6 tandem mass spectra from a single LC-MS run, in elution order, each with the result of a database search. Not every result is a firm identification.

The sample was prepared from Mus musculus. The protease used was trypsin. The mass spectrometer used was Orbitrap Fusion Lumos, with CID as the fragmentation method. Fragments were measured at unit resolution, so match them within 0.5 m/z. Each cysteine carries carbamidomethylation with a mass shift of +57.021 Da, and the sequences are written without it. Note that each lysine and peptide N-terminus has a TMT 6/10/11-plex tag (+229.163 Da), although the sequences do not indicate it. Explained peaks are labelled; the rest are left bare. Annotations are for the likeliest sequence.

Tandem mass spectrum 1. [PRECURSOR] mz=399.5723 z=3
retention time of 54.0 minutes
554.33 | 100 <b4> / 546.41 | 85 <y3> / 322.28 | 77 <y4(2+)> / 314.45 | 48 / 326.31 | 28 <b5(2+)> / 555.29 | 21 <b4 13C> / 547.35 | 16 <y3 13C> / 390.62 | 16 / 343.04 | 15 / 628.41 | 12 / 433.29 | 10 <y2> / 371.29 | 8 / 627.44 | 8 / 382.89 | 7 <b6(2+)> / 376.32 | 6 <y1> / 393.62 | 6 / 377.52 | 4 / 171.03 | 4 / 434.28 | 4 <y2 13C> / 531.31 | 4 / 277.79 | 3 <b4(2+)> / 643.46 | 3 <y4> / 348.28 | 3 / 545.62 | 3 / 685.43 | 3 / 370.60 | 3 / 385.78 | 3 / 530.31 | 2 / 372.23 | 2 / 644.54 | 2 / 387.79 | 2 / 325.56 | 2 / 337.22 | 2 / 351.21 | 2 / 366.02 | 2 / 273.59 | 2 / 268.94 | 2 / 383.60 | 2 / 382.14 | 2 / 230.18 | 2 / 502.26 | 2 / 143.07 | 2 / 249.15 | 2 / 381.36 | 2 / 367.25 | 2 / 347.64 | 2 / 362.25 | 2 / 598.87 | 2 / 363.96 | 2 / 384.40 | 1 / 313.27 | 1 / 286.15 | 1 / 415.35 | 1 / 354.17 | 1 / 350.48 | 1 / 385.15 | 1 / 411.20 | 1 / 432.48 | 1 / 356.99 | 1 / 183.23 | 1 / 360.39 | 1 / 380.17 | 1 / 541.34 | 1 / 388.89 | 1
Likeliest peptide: GPP[Oxidation]GPP[Oxidation]GK
P(correct): 0.75

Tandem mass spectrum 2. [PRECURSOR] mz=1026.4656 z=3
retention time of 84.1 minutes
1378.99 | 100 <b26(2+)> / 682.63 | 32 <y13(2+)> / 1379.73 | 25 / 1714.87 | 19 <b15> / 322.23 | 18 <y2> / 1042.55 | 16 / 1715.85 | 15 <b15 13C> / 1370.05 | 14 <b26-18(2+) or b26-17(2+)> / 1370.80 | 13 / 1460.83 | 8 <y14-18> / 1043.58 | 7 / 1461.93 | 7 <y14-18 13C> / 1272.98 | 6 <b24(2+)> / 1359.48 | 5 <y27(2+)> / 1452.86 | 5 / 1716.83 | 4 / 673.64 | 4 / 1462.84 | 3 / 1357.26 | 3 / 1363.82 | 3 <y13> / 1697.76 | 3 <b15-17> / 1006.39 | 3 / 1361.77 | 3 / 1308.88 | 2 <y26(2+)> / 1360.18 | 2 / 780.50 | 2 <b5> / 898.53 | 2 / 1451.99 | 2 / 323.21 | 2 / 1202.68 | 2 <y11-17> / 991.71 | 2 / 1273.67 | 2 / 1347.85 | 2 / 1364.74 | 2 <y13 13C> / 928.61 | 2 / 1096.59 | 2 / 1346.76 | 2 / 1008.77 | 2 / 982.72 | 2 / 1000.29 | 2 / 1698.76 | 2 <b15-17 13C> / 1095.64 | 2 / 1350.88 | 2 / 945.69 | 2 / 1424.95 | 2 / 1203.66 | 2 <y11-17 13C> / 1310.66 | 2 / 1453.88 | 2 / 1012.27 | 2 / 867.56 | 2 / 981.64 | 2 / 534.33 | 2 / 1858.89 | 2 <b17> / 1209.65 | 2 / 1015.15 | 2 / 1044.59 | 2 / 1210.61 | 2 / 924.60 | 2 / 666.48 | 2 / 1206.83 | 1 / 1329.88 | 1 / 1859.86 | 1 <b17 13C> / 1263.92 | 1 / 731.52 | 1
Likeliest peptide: MTGFNSGGNNTTTSN[Deamidated]GSPSSNSGRPDFR
P(correct): 0.95
Monoisotopic mass: 3076.3744 Da | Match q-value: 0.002 | Species: Mus musculus

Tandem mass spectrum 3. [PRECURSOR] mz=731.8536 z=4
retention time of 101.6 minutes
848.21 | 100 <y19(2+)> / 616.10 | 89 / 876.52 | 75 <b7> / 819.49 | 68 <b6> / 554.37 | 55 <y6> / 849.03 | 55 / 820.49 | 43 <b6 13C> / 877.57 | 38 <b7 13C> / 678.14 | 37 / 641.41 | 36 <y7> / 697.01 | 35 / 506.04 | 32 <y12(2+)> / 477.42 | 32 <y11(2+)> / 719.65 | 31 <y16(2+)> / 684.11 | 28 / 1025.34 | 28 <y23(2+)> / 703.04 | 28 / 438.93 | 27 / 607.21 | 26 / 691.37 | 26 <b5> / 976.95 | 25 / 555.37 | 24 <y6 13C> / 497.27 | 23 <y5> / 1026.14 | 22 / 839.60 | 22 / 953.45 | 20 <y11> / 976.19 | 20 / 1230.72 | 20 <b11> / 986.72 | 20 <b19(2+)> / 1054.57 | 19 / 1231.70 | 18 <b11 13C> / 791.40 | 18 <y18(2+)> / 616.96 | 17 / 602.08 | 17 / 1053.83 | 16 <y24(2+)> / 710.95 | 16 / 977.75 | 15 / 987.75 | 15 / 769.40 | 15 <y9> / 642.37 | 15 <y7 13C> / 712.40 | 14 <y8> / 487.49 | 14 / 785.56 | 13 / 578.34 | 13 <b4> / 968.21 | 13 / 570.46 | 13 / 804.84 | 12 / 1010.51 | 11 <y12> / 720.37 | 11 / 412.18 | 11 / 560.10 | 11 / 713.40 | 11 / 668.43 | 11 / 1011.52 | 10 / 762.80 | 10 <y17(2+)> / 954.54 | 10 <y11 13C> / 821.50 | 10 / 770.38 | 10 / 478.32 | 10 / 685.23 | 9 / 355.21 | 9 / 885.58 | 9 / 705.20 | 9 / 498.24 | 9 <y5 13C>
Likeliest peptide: GFSGLQGPP[Oxidation]GSP[Oxidation]GSP[Oxidation]GEQGPSGASGPAGPR
P(correct): 0.70

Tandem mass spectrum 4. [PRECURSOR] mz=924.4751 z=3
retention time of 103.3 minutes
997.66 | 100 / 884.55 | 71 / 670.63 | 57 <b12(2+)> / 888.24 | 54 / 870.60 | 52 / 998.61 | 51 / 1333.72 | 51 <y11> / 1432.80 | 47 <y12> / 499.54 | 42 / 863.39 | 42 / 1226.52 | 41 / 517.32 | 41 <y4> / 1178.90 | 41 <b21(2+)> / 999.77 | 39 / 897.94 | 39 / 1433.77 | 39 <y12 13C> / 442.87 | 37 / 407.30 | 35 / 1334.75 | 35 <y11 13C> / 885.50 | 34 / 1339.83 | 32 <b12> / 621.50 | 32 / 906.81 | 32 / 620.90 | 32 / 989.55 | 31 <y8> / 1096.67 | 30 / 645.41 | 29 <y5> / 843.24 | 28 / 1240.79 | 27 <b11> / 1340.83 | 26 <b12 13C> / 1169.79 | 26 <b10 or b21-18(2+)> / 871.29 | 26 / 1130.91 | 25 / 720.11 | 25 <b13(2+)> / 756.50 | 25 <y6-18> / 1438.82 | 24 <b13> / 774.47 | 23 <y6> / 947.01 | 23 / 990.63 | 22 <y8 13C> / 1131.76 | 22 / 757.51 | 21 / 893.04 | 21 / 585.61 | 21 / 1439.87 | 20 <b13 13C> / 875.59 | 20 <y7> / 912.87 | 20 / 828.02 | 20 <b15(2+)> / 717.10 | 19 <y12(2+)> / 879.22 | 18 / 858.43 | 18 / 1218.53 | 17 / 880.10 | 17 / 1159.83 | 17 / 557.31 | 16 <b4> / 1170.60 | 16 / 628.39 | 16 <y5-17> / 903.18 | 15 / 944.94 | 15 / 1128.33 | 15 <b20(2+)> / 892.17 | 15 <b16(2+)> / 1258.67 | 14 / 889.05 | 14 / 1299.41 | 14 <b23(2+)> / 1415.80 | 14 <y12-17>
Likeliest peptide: QGAAQGAIWGAVVDTQNTEQTLQR
P(correct): 0.90
Monoisotopic mass: 2770.4201 Da | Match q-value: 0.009 | Species: Mus musculus

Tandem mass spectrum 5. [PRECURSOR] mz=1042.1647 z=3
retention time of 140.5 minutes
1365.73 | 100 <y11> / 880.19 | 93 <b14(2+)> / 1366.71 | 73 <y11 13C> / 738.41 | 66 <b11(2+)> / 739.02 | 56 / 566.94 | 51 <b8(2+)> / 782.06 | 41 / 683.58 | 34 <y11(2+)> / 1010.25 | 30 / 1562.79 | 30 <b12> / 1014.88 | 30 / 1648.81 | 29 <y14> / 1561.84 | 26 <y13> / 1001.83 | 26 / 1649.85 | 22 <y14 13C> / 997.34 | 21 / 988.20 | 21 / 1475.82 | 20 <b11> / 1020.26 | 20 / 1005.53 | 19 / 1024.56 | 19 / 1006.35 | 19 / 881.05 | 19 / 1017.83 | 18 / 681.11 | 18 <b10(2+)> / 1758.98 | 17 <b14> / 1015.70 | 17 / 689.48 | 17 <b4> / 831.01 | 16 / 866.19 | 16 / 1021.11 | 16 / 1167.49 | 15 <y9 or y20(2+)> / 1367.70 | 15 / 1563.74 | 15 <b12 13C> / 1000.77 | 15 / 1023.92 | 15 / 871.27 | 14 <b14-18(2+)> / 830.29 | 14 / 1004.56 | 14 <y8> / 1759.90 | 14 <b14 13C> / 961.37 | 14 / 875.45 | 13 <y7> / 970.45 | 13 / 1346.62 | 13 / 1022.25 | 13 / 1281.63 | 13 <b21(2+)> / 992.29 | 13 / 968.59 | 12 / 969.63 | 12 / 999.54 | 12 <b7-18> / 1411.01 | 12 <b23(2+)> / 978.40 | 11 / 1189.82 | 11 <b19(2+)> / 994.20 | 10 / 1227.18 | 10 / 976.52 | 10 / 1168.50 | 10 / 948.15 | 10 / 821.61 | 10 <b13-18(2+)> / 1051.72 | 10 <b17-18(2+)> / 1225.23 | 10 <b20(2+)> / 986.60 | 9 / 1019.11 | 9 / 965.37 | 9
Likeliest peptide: RTSN[Deamidated]TVQDVEDSPVPTYEEALEEER isolated at M+1
P(correct): 0.40
Close rivals: RTSNTVQ[Deamidated]DVEDSPVPTYEEALEEER isolated at M+1 (confidence 0.05)

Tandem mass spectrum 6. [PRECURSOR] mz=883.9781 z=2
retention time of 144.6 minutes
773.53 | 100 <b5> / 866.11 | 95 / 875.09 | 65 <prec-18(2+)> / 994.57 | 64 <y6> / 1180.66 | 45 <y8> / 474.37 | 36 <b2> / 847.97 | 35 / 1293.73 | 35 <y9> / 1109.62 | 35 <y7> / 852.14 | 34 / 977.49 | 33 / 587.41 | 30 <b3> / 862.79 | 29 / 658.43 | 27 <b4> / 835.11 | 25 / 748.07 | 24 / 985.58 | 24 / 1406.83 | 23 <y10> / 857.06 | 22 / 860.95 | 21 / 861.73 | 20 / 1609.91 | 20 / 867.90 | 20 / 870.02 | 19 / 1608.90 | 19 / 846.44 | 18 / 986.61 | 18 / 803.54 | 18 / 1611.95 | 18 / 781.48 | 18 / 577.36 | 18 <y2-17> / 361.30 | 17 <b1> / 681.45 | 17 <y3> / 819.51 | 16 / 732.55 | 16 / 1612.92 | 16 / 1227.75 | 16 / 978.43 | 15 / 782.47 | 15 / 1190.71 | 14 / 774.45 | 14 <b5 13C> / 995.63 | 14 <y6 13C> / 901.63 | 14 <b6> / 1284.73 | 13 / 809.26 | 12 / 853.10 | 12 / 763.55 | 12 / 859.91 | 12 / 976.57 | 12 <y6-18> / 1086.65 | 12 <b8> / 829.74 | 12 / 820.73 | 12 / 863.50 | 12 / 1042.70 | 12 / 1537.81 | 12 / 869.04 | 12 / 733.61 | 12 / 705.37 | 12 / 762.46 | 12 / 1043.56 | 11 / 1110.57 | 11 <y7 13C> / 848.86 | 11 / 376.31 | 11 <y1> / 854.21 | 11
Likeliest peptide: MLLADQGQSW[Dioxidation]K
P(correct): 0.90
Monoisotopic mass: 1765.9439 Da | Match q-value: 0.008